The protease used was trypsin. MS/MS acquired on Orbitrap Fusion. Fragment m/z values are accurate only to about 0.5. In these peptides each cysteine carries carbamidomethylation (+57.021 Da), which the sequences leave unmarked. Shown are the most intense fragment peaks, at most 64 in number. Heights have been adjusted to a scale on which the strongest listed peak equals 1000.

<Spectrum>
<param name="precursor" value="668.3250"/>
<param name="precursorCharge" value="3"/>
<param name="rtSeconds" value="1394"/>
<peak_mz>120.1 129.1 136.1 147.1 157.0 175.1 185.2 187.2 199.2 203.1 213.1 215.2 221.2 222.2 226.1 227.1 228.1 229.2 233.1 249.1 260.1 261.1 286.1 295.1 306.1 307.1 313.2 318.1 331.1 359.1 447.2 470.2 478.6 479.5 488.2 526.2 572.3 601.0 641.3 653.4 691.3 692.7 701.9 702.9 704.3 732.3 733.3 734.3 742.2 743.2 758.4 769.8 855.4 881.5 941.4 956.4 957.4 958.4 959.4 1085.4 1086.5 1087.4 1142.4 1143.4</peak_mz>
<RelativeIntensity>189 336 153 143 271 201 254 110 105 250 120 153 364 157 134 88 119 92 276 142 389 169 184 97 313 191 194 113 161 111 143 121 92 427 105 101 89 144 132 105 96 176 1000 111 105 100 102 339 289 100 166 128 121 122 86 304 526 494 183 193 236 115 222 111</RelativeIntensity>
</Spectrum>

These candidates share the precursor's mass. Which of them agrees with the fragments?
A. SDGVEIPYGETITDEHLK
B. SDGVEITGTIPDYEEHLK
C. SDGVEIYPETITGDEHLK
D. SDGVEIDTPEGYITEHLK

The answer is SDGVEIPYGETITDEHLK, option A. Compare the matched b and y ions: 20 for A, 13 for B, 14 for C and 11 for D.

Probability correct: 0.99
Marked peaks: y(1) = 147.1, y(2) = 260.1, y(3)(2+) = 199.2, y(4) = 526.2, y(5) = 641.3, y(6) = 742.2, y(7) = 855.4, y(8) = 956.4, y(9) = 1085.4, y(10) = 1142.4, y(11)(2+) = 653.4, y(12)(2+) = 701.9, y(13)(2+) = 758.4, b(2) = 203.1, b(4) = 359.1, b(5) = 488.2, y(6)+i = 743.2, y(10)+i = 1143.4